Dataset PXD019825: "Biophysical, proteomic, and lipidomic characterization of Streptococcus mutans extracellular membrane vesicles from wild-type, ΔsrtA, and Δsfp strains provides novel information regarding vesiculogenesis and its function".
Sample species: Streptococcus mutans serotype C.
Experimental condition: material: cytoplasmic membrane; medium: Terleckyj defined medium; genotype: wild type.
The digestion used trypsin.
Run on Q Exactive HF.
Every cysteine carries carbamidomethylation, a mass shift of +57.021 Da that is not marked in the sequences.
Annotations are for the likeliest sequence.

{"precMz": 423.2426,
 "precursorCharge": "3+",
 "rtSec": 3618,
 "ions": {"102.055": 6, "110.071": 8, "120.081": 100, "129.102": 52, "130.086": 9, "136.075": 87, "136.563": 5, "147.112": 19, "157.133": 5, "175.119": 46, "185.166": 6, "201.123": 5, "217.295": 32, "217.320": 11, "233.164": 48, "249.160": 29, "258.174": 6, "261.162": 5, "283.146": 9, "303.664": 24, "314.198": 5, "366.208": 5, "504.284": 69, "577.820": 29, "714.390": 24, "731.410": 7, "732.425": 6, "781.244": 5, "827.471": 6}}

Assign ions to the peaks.
175.119 y1, 258.174 y4^2, 731.410 y6, 366.208 y6^2, 504.284 y8^2, 577.820 y9^2, 261.162 b2, 314.198 y2-17, 714.390 y6-17, 827.471 y7-17, 233.164 a2, 201.123 internal LS, 102.055 Imm-E, 120.081 Imm-F, 136.075 Imm-Y

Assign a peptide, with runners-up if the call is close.
LFYLSEAIRR (0.99)